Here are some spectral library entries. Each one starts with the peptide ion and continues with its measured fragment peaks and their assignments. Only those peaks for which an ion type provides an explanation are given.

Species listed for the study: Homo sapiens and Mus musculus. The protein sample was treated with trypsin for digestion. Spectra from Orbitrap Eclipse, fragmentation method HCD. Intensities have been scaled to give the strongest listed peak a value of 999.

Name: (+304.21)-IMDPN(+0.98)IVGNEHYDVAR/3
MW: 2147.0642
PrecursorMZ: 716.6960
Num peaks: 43
136.076 68 imm(Y)
158.092 50 y(1)-NH3
175.119 213 y(1)
185.092 38 internal DP-CO
213.087 260 internal DP
229.130 43 y(2)-NH3
246.156 64 y(2)
247.075 34 internal MD
249.098 43 internal EH-H2O
267.109 45 internal EH
273.135 30 internal HY-CO
301.130 38 internal HY
305.215 79 whole tag
326.171 51 internal PN(+0.98)I
328.114 49 internal DPN(+0.98)
345.225 351 y(3)
380.691 59 y(6)++
390.304 115 a(1)
416.157 49 internal HYD
418.299 419 b(1)
438.173 43 internal GNEH
443.225 33 y(4)-NH3
460.252 127 y(4)
530.744 36 y(9)++
549.340 192 b(2)
623.315 240 y(5)
664.367 999 b(3)
743.350 32 y(6)-NH3
760.374 263 y(6)
871.406 43 y(7)-H2O
876.446 902 b(5)
889.416 70 y(7)
961.536 39 a(6)
986.435 36 y(8)-NH3
989.529 86 b(6)
1003.459 78 y(8)
1043.456 53 y(9)-NH3
1060.481 473 y(9)
1071.579 94 b(7)-NH3
1142.524 35 y(10)-NH3
1159.549 216 y(10)
1272.633 57 y(11)
1484.712 78 y(13)
Confidence: 98%

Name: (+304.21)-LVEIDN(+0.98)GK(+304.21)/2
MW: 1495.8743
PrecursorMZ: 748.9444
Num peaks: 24
201.123 22 internal VE-CO
229.118 42 internal VE
305.215 433 whole tag
342.203 22 internal VEI
390.304 417 a(1)
418.299 958 b(1)
451.320 249 y(1)
489.372 78 a(2)
508.342 999 y(2)
517.367 464 b(2)
606.343 28 y(3)-NH3
618.415 116 a(3)
623.369 442 y(3)
646.410 683 b(3)
731.499 50 a(4)
738.396 206 y(4)
759.493 181 b(4)
851.480 124 y(5)
874.520 380 b(5)
962.515 28 y(6)-H2O
980.524 121 y(6)
989.547 334 b(6)
1046.573 47 b(7)
1079.593 117 y(7)
Confidence: 99%

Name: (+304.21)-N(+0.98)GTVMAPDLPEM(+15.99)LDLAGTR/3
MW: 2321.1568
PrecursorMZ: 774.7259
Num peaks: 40
158.092 34 y(1)-NH3
175.119 108 y(1)
185.092 140 internal PD-CO
199.108 91 internal PE-CO
213.087 557 internal PD
227.103 140 internal PE
284.124 91 internal APD
305.214 83 whole tag
326.171 85 internal PDL
333.188 82 y(3)
374.138 93 internal PEM(+15.99)
404.225 90 y(4)
420.242 305 b(1)
477.263 50 b(2)
517.309 442 y(5)
527.780 40 y(10)-CH4SO++
550.316 72 a(3)
559.779 82 y(10)++
560.300 141 b(3)-H2O
578.311 440 b(3)
602.249 39 internal PEM(+15.99)LD
632.336 135 y(6)
649.384 204 a(4)
659.369 120 b(4)-H2O
677.379 999 b(4)
745.420 150 y(7)
780.423 71 a(5)
808.419 564 b(5)
828.457 235 y(8)-CH4SO
851.461 54 a(6)
879.455 324 b(6)
892.455 81 y(8)
957.498 149 y(9)-CH4SO
1021.496 65 y(9)
1054.551 758 y(10)-CH4SO
1091.535 164 b(8)
1118.550 180 y(10)
1167.635 136 y(11)-CH4SO
1282.661 56 y(12)-CH4SO
1379.713 153 y(13)-CH4SO
Confidence: 99%

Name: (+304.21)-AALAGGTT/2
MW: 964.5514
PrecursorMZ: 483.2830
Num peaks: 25
120.066 118 y(1)
141.066 28 internal GT-H2O
159.076 114 internal GT
185.128 11 internal AL
186.087 24 internal AGG
198.087 33 internal GGT-H2O
203.103 148 y(2)-H2O
216.098 74 internal GGT
221.113 53 y(2)
260.124 192 y(3)-H2O
287.135 15 internal AGGT
305.215 71 whole tag
317.146 67 y(4)-H2O
348.257 84 a(1)
376.252 393 b(1)
388.183 22 y(5)-H2O
419.294 78 a(2)
447.289 980 b(2)
532.378 144 a(3)
560.373 999 b(3)
603.416 34 a(4)
631.410 242 b(4)
688.431 180 b(5)
717.458 21 a(6)
745.453 123 b(6)
Confidence: 99%

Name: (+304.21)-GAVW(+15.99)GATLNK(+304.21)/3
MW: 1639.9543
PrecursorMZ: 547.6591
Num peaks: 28
173.092 20 internal AT
187.144 104 internal TL-CO
197.129 17 internal TL-H2O
212.103 55 internal GAT-H2O
215.139 18 internal TL
230.114 29 internal GAT
232.108 26 internal W(+15.99)G-CO
260.103 74 internal W(+15.99)G
305.215 126 whole tag
331.141 20 internal W(+15.99)GA
362.236 69 b(1)
405.278 71 a(2)
433.273 415 b(2)
451.320 241 y(1)
504.347 134 a(3)
532.342 999 b(3)
565.363 441 y(2)
661.421 18 y(3)-NH3
678.447 99 y(3)
706.422 17 a(4)
734.416 164 b(4)
762.469 14 y(4)-NH3
779.495 48 y(4)
791.437 194 b(5)
834.479 30 a(6)
862.474 75 b(6)
945.510 84 b(7)-H2O
963.521 20 b(7)
Confidence: 90%

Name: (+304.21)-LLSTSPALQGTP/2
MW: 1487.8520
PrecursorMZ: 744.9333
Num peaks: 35
141.102 120 internal PA-CO
159.076 81 internal GT
169.097 314 internal PA
185.092 31 internal SP
186.087 109 internal QG
199.108 49 y(2)-H2O
217.118 85 y(2)
242.150 115 internal LQ
256.129 246 y(3)-H2O
269.124 89 internal QGT-H2O
282.181 119 internal PAL
287.135 85 internal QGT
299.172 49 internal LQG
305.215 122 whole tag
384.188 40 y(4)-H2O
390.304 162 a(1)
410.240 101 internal PALQ
418.299 667 b(1)
503.388 47 a(2)
531.383 652 b(2)
590.419 37 a(3)
600.404 126 b(3)-H2O
618.415 453 b(3)
691.467 80 a(4)
701.451 352 b(4)-H2O
719.462 417 b(4)
778.499 162 a(5)
788.483 861 b(5)-H2O
806.494 999 b(5)
885.536 67 b(6)-H2O
903.545 33 b(6)
946.588 163 a(7)
974.583 862 b(7)
1059.672 64 a(8)
1087.667 138 b(8)
Confidence: 99%